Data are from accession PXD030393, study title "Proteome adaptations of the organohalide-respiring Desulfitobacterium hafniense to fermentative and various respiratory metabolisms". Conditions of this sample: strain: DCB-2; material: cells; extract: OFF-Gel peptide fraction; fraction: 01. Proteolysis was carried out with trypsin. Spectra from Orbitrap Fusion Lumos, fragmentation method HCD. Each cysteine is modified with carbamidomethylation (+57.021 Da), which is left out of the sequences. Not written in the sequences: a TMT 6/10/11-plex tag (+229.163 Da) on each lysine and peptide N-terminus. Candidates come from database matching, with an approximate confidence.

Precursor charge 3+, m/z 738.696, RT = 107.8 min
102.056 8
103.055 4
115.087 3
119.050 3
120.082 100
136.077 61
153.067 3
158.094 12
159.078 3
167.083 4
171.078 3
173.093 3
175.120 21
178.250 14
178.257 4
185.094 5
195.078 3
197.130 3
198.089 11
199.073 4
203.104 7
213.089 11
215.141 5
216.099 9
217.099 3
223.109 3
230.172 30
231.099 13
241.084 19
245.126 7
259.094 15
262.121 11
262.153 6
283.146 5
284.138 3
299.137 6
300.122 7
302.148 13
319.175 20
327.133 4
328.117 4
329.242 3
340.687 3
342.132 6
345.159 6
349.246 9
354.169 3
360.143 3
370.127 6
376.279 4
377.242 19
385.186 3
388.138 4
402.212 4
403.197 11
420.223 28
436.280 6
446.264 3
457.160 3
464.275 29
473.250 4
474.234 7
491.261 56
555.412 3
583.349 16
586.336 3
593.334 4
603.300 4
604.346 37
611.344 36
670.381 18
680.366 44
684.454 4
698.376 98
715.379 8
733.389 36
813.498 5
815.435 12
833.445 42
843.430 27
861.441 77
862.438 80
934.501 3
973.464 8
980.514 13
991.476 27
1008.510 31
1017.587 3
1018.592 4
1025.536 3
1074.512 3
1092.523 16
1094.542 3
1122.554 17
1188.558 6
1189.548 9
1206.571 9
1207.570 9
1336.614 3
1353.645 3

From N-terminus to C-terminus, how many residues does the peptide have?
Residue count: 17.

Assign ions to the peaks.
102.056 = E immonium, 120.082 = F immonium, 136.077 = Y immonium, 158.094 = y1-NH3, 159.078 = int TG, 173.093 = int AT, 175.120 = y1, 198.089 = int NT-H2O, 203.104 = int TE-CO, 213.089 = int TE-H2O, 216.099 = int NT, 230.172 = tag ion, 231.099 = int TE, 241.084 = int EE-H2O, 245.126 = y2-NH3, 259.094 = int EE, 262.121 = int FN, 262.153 = y2, 302.148 = y3-NH3, 319.175 = y3, 342.132 = int TEE-H2O, 349.246 = a1, 360.143 = int TEE, 370.127 = int EEE-H2O, 377.242 = b1, 388.138 = int EEE, 402.212 = y4-H2O, 403.197 = y4-NH3, 420.223 = y4, 436.280 = a2, 446.264 = b2-H2O, 464.275 = b2, 473.250 = y5-H2O, 474.234 = y5-NH3, 491.261 = y5, 583.349 = a3, 586.336 = y6-H2O, 593.334 = b3-H2O, 604.346 = y6, 611.344 = b3, 670.381 = a4, 680.366 = b4-H2O, 698.376 = b4, 715.379 = y7-H2O, 733.389 = y7, 833.445 = a5, 843.430 = b5-H2O, 861.441 = b5, 862.438 = y8, 973.464 = y9-H2O, 980.514 = a6, 991.476 = y9, 1008.510 = b6, 1074.512 = y10-H2O, 1092.523 = y10, 1122.554 = b7, 1188.558 = y11-H2O, 1189.548 = y11-NH3, 1206.571 = y11, 1207.570 = y11 13C, 1336.614 = y12-NH3, 1353.645 = y12

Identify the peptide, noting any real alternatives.
FSFSYFNTEEEIATGSR
Reliability: 99%
Also possible: none

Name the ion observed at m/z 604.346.
That peak, m/z 604.346, is y6: the last 6 residues (IATGSR), charge 1+.

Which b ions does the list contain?
b1, b2, b3, b4, b5, b6 and b7.